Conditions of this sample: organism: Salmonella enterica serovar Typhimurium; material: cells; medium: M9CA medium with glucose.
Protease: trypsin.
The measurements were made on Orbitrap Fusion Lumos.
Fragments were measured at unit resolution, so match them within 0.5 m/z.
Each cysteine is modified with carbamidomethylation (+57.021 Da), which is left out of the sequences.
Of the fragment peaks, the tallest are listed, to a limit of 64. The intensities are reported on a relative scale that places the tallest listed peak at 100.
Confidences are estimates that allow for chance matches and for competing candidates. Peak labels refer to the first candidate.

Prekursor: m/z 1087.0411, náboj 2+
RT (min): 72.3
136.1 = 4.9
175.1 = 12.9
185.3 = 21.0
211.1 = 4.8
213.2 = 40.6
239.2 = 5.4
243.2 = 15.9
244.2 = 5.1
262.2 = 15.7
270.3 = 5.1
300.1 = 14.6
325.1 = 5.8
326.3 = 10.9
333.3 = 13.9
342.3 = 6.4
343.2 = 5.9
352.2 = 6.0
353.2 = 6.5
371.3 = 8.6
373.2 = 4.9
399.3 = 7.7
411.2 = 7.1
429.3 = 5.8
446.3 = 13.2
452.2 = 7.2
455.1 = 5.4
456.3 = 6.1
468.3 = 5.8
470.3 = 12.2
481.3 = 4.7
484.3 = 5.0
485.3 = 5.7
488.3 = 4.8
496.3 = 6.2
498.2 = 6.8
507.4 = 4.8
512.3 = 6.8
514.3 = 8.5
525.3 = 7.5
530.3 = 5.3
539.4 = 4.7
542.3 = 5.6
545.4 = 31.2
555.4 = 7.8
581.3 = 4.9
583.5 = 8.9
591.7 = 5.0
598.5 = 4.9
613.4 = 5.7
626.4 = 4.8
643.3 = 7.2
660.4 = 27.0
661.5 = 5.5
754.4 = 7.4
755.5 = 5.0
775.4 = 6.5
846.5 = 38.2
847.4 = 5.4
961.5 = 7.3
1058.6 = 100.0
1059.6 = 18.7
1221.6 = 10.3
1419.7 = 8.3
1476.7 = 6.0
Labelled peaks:
136.1 Y immonium
175.1 y1
185.3 a2
213.2 b2
262.2 y2
326.3 b3
333.3 y3
429.3 y4-NH3
446.3 y4
484.3 a5
512.3 b5
545.4 y5
555.4 a6
583.5 b6
643.3 y6-NH3
660.4 y6
661.5 y6 isotope
754.4 b8
775.4 y7
846.5 y8
847.4 y8 isotope
961.5 y9
1058.6 y10
1059.6 y10 isotope
1221.6 y11
1419.7 y13
1476.7 y14
Proposed sequence: LVLEGANGPTYPDADDVLASR
Assignment confidence: very strong, 99%
Alternative assignments: nothing close
Mods: none; Formula: C94H149N25O34; Precursor mass error: -1.0 ppm; Matched intensity: 65%; Cleavages seen: 17 of 20; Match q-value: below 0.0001; Observed mass: 2172.068 Da